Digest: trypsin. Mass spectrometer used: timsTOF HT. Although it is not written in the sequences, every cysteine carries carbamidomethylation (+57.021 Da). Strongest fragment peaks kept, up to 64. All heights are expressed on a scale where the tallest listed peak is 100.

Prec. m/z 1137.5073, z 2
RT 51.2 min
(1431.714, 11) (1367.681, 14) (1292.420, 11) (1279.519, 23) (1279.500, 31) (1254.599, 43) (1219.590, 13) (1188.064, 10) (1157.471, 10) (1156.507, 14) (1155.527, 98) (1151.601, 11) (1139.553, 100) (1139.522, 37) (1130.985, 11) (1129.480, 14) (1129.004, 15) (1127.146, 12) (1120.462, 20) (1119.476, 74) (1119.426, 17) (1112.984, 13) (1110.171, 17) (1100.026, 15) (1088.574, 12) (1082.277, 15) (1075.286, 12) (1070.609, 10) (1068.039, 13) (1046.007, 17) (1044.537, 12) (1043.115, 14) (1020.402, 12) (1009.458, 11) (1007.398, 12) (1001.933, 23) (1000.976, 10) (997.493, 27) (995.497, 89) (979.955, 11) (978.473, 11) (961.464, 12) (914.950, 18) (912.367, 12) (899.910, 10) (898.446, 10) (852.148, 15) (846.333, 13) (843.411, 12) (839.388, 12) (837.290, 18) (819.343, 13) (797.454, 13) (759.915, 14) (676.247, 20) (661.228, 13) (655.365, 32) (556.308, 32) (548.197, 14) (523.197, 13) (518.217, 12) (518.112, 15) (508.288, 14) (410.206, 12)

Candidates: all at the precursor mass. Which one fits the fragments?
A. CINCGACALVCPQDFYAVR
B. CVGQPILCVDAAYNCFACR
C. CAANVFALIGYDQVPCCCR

CINCGACALVCPQDFYAVR, option A.

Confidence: confident, 99%
Assignments: 508.288 -> y4 | 898.446 -> y7 | 995.497 -> y8 | 1155.527 -> y9 | 1254.599 -> y10 | 1367.681 -> y11 | 548.197 -> b4 | 1020.402 -> b9 | 1119.476 -> b10 | 1279.500 -> b11 | 978.473 -> y8-NH3